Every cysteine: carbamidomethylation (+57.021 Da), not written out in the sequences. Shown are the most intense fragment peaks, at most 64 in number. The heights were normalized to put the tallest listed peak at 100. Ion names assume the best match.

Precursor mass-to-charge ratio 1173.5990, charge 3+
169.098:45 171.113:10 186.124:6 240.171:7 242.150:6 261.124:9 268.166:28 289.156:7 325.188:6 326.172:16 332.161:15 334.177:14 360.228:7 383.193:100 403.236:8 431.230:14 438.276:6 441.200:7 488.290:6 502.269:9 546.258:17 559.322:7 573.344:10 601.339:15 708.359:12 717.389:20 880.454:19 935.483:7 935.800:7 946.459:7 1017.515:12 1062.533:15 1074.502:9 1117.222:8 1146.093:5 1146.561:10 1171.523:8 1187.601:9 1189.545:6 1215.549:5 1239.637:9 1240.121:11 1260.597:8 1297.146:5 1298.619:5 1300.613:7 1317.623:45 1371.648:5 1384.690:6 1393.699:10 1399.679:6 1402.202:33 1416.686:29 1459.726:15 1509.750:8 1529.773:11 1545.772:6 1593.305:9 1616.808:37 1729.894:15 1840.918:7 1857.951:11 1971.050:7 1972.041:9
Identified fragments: -
Possible identities: unknown
Measured neutral mass: 3517.775 Da

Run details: Digestion was done with trypsin. Tandem mass spectra were obtained on Q Exactive.